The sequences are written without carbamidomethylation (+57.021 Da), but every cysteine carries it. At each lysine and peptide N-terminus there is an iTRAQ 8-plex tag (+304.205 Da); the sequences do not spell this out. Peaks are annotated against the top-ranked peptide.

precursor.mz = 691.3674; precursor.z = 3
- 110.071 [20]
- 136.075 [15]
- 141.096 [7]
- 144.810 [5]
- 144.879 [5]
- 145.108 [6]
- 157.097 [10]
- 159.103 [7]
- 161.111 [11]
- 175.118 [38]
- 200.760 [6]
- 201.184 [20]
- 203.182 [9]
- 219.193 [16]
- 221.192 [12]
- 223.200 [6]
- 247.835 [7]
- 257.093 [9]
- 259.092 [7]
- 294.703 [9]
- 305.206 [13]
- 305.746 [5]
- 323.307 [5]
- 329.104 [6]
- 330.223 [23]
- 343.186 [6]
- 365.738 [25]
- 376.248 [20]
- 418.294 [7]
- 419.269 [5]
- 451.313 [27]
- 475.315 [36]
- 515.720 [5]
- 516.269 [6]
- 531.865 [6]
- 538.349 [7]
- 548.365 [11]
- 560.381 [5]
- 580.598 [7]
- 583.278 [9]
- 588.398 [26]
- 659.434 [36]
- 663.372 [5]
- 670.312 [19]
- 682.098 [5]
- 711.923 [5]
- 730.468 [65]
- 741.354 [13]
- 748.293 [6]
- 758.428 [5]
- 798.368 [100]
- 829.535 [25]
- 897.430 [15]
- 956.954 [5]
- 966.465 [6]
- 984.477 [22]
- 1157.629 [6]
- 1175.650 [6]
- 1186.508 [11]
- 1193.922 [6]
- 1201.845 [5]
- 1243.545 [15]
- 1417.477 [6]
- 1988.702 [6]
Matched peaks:
y8+: 798.368
b5+: 730.468
y1+: 175.118
b2+: 475.315
b4+: 659.434
b3+: 588.398
b6+: 829.535
y10+: 984.477
b1+: 376.248
y6+: 670.312
y9+: 897.430
Imm-Y: 136.075
y13+: 1243.545
y7+: 741.354
VG internal: 157.097
y5+: 583.278
b10-H2O+: 1157.629
y10-H2O+: 966.465
b10+: 1175.650
Possible peptides: {"AVIAAVGSDSVGASSSAYR": "99%"}
Modifications: only the fixed ones
Matched intensity: 55%
Backbone bonds with an ion: 13 of 18
From protein: SET domain-containing protein (PTTT1_LOCUS2480, A0A8J9RY90)
Position in protein: 830-848
Observed mass: 2071.080 Da
Residues whose order the peaks leave open: G7-D9, S15-Y18

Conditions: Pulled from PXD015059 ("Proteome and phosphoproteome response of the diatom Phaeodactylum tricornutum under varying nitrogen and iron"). The sample was prepared from Phaeodactylum tricornutum. Sample details: material: cells. Digested with trypsin. Instrument of acquisition: LTQ Orbitrap Velos.